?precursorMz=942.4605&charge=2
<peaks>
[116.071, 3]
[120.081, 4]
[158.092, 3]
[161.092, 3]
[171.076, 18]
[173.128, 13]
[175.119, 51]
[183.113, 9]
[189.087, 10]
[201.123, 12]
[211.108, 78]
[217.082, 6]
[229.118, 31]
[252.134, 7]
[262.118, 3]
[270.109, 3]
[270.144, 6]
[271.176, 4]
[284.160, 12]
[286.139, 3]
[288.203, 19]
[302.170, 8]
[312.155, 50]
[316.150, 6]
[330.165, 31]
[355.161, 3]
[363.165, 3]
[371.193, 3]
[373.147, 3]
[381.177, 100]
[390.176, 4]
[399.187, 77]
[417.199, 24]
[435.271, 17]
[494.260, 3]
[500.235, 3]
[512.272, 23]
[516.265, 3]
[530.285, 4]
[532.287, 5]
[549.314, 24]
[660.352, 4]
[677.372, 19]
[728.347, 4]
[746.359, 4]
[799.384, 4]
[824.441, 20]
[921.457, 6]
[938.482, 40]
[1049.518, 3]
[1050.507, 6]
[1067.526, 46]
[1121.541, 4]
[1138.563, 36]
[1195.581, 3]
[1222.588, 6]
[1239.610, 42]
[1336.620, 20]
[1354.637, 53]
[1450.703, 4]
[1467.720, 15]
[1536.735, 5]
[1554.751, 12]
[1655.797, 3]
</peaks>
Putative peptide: (ac)-SVTSLDTAENFQNFIR
Match probability: 0.99
Other possibilities: n/a
Mods: acetylation on the N-terminus | Calculated mass: 1882.9061 Da | Precursor error: +0.2 ppm | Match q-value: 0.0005 | Taxon: Spodoptera frugiperda | Order taken from the database: S1-V2
Assignments:
175.119	y1
288.203	y2
435.271	y3
549.314	y4
677.372	y5
824.441	y6
938.482	y7
1067.526	y8
1138.563	y9
1239.610	y10
1354.637	y11
1467.720	y12
1554.751	y13
1655.797	y14
229.118	b2
330.165	b3
417.199	b4
530.285	b5
746.359	b7
158.092	y1-NH3
271.176	y2-NH3
532.287	y4-NH3
921.457	y7-NH3
1049.518	y8-H2O
1050.507	y8-NH3
1121.541	y9-NH3
1222.588	y10-NH3
1336.620	y11-H2O
1450.703	y12-NH3
1536.735	y13-H2O
211.108	b2-H2O
312.155	b3-H2O
399.187	b4-H2O
512.272	b5-H2O
728.347	b7-H2O
799.384	b8-H2O
201.123	a2
302.170	a3
161.092	internal-TS-CO
171.076	internal-TS-H2O
189.087	internal-TS
217.082	internal-DT
262.118	internal-NF
316.150	internal-SLD
390.176	internal-NFQ
120.081	Imm-F

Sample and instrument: Species in the dataset: Spodoptera frugiperda and Trichoplusia ni. Recorded for this sample: strain: Sf21; material: cells; extract: tryptic peptides, high pH reversed-phase prefractionated; method: MaxQuant Andromeda peak list, HCD FTMS. The peptides come from proteins digested with trypsin. The software merged each recognised isotope cluster into one peak at charge 1.